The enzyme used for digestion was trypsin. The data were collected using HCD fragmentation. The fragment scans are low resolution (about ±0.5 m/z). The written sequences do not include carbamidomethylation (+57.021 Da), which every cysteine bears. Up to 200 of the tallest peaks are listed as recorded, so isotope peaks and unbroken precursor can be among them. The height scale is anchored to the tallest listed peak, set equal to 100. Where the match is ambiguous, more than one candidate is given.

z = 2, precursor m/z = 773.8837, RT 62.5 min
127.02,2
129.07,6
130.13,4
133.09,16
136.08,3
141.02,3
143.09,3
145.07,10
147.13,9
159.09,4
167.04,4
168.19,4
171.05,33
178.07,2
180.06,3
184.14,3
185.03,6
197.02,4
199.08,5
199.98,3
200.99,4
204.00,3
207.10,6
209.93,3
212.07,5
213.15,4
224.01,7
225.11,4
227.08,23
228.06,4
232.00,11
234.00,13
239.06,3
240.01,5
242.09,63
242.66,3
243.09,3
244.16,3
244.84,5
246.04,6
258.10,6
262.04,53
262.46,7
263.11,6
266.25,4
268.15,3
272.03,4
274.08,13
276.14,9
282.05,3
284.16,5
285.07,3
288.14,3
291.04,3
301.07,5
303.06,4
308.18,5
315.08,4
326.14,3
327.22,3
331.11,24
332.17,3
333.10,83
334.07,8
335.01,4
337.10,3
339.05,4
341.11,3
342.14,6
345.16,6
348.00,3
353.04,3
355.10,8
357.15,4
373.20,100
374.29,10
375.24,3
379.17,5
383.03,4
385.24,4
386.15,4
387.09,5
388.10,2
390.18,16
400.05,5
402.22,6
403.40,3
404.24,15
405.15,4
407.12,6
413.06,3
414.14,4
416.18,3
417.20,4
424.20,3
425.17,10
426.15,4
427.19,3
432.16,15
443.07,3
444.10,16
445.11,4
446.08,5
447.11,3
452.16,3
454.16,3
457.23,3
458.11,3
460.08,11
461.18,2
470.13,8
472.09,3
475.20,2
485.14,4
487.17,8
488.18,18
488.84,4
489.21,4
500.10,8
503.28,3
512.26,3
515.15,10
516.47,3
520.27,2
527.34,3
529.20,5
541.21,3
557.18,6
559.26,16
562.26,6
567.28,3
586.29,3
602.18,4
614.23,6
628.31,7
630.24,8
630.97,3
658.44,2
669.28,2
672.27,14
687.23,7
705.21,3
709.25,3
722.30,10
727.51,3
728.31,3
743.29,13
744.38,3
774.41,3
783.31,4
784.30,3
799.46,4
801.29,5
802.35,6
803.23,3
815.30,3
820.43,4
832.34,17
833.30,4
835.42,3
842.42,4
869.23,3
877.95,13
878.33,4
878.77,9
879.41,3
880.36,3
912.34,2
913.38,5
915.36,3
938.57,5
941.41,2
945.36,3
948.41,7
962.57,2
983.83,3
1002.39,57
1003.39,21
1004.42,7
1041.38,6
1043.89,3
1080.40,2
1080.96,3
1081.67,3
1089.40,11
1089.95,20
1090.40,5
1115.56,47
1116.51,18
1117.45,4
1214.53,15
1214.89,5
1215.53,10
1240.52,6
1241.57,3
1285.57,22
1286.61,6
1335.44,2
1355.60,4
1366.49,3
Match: TCAVLGLCLADPEK [99%]
Mods: only the fixed ones | Elemental formula: C65H111N17O22S2 | Error: -0.2 ppm | Intensity explained: 39% | Order not fixed by the main ion series: T1-C2
What each peak is: 129.07: y1-H2O, 147.13: y1, 234.00: a2, 258.10: y2-H2O, 262.04: b2, 276.14: y2, 315.08: b3-H2O, 333.10: b3, 355.10: y3-H2O, 373.20: y3, 374.29: y3 M+1, 404.24: a4, 414.14: b4-H2O, 432.16: b4, 488.18: y4, 541.21: y5-H2O, 559.26: y5, 602.18: b6, 672.27: y6, 832.34: y7, 833.30: y7 M+1, 1002.39: y9, 1003.39: y9 M+1, 1115.56: y10, 1116.51: y10 M+1, 1214.53: y11, 1285.57: y12, 1286.61: y12 M+1